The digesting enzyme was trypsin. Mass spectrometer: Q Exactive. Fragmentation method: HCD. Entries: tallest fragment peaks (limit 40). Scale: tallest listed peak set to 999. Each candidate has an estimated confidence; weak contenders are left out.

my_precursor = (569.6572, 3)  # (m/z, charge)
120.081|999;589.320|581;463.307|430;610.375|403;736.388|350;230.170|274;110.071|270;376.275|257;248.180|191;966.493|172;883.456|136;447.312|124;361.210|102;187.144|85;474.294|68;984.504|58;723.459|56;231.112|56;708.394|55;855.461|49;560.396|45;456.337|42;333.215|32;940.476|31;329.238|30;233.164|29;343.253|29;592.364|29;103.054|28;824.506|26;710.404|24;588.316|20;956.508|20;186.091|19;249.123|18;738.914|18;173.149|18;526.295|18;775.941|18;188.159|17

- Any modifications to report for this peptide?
  Yes. To report: a TMT 6/10/11-plex tag on the N-terminus and a TMT 6/10/11-plex tag on K10.

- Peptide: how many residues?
  It contains 10 residues.

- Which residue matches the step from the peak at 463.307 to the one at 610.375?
  They sit 147.068 apart, and that matches phenylalanine (F) (residue mass 147.068).

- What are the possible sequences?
  (+229.16)-MLDFFTIFSK(+229.16) [99%]

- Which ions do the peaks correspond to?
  {"376.275": "y(1)", "463.307": "y(2)", "610.375": "y(3)", "723.459": "y(4)", "824.506": "y(5)", "361.210": "b(1)", "474.294": "b(2)", "589.320": "b(3)", "736.388": "b(4)", "883.456": "b(5)", "984.504": "b(6)", "592.364": "y(3)-H2O", "966.493": "b(6)-H2O", "333.215": "a(1)", "708.394": "a(4)", "855.461": "a(5)", "956.508": "a(6)", "231.112": "internal FT-H2O", "249.123": "internal FT", "120.081": "immonium F", "230.170": "intact tag"}

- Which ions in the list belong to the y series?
  y1, y2, y3, y4 and y5.

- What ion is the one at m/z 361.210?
  The peak at m/z 361.210 belongs to b(1), i.e. the first residue (M), charge 1+.

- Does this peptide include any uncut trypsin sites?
  None.

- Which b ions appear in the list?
  b1, b2, b3, b4, b5 and b6.